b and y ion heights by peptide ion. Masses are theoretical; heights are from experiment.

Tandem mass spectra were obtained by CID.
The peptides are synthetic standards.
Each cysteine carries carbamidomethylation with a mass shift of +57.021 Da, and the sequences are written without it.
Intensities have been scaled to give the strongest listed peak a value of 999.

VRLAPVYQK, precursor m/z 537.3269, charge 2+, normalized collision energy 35
    275.171 = 222 (y2)
    400.245 = 222 (b7^2)
    438.235 = 444 (y3)
    440.298 = 333 (b4)
    464.274 = 111 (b8^2)
    487.793 = 222 (y8^2)
    634.356 = 333 (y5)
    636.419 = 999 (b6)
    705.393 = 222 (y6)
    799.482 = 999 (b7)
    818.477 = 333 (y7)
    927.541 = 777 (b8)

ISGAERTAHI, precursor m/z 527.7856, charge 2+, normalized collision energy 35
    201.123 = 20 (b2)
    269.161 = 60 (y2)
    329.182 = 20 (b4)
    340.198 = 10 (y3)
    399.217 = 20 (y7^2)
    427.728 = 190 (y8^2)
    441.246 = 30 (y4)
    458.225 = 20 (b5)
    462.238 = 999 (b9^2)
    471.244 = 789 (y9^2)
    597.347 = 40 (y5)
    614.326 = 30 (b6)
    715.373 = 30 (b7)
    726.389 = 150 (y6)
    786.410 = 150 (b8)
    797.426 = 10 (y7)
    854.448 = 140 (y8)
    923.469 = 90 (b9)
    941.480 = 70 (y9)

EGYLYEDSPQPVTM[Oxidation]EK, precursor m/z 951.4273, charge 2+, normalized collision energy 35
    350.135 = 40 (b3)
    423.191 = 60 (y3)
    463.219 = 20 (b4)
    524.238 = 240 (y4)
    574.269 = 20 (y10^2)
    623.307 = 10 (y5)
    626.282 = 50 (b5)
    720.360 = 999 (y6)
    755.325 = 70 (b6)
    776.864 = 60 (y13^2)
    848.418 = 20 (y7)
    858.395 = 30 (y14^2)
    870.352 = 130 (b7)
    945.471 = 30 (y8)
    957.384 = 20 (b8)
    1032.503 = 320 (y9)
    1147.530 = 270 (y10)
    1182.495 = 370 (b10)
    1276.573 = 320 (y11)
    1378.616 = 180 (b12)
    1439.636 = 190 (y12)
    1479.664 = 40 (b13)
    1552.720 = 20 (y13)
    1626.699 = 20 (b14)
    1755.742 = 20 (b15)

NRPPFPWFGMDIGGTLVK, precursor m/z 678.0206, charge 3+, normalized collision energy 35
    246.181 = 14 (y2)
    271.151 = 58 (b2)
    355.193 = 43 (b6^2)
    359.265 = 29 (y3)
    448.232 = 275 (b7^2)
    460.313 = 43 (y4)
    467.257 = 29 (y9^2)
    495.768 = 43 (y10^2)
    517.334 = 188 (y5)
    521.767 = 999 (b8^2)
    550.277 = 130 (b9^2)
    569.302 = 159 (y11^2)
    574.356 = 536 (y6)
    612.325 = 362 (b5)
    662.342 = 14 (y12^2)
    687.440 = 159 (y7)
    710.868 = 434 (y13^2)
    729.853 = 579 (b12^2)
    758.364 = 290 (b13^2)
    786.874 = 43 (b14^2)
    802.467 = 333 (y8)
    837.398 = 72 (b15^2)
    881.455 = 174 (y16^2)
    893.940 = 101 (b16^2)
    895.457 = 275 (b7)
    933.507 = 101 (y9)
    943.475 = 478 (b17^2)
    959.506 = 14 (y17^2)
    990.529 = 536 (y10)
    1042.526 = 58 (b8)
    1099.547 = 29 (b9)
    1137.597 = 174 (y11)

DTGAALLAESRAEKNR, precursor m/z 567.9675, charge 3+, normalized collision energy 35
    217.082 = 30 (b2)
    274.103 = 30 (b3)
    345.140 = 40 (b4)
    387.222 = 20 (y6^2)
    416.178 = 150 (b5)
    417.257 = 90 (y3)
    495.260 = 30 (y8^2)
    529.262 = 380 (b6)
    530.778 = 80 (y9^2)
    543.283 = 240 (b11^2)
    546.299 = 320 (y4)
    587.320 = 350 (y10^2)
    617.337 = 20 (y5)
    643.323 = 20 (b13^2)
    643.862 = 639 (y11^2)
    679.381 = 579 (y12^2)
    707.370 = 20 (b14^2)
    713.383 = 40 (b8)
    714.900 = 130 (y13^2)
    743.410 = 999 (y14^2)
    764.392 = 30 (b15^2)
    773.438 = 20 (y6)
    793.934 = 100 (y15^2)
    842.425 = 20 (b9)
    860.470 = 20 (y7)

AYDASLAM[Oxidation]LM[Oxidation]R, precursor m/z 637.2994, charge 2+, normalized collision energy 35
    235.108 = 70 (b2)
    322.154 = 160 (y2)
    327.159 = 20 (y5^2)
    350.135 = 260 (b3)
    421.172 = 140 (b4)
    427.217 = 20 (y7^2)
    435.238 = 190 (y3)
    462.736 = 30 (y8^2)
    508.204 = 110 (b5)
    520.249 = 160 (y9^2)
    582.274 = 470 (y4)
    601.781 = 30 (y10^2)
    621.288 = 270 (b6)
    653.311 = 999 (y5)
    692.325 = 160 (b7)
    766.395 = 380 (y6)
    839.360 = 110 (b8)
    853.427 = 509 (y7)
    924.464 = 190 (y8)
    952.444 = 130 (b9)
    1039.491 = 240 (y9)
    1099.480 = 170 (b10)

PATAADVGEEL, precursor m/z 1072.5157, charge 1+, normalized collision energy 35
    341.182 = 30 (b4)
    412.219 = 90 (b5)
    527.246 = 490 (b6)
    546.277 = 40 (y5)
    626.314 = 360 (b7)
    661.304 = 60 (y6)
    683.336 = 70 (b8)
    732.341 = 50 (y7)
    803.378 = 50 (y8)
    812.378 = 450 (b9)
    904.426 = 80 (y9)
    941.421 = 999 (b10)

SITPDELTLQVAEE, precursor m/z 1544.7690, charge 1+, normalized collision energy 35
    575.267 = 38 (y5)
    643.293 = 13 (b6)
    688.351 = 38 (y6)
    756.377 = 38 (b7)
    789.399 = 64 (y7)
    857.425 = 51 (b8)
    902.483 = 38 (y8)
    970.509 = 128 (b9)
    1031.526 = 64 (y9)
    1098.568 = 307 (b10)
    1197.636 = 999 (b11)
    1243.605 = 525 (y11)
    1268.673 = 320 (b12)
    1344.653 = 333 (y12)
    1397.716 = 589 (b13)
    1457.737 = 13 (y13)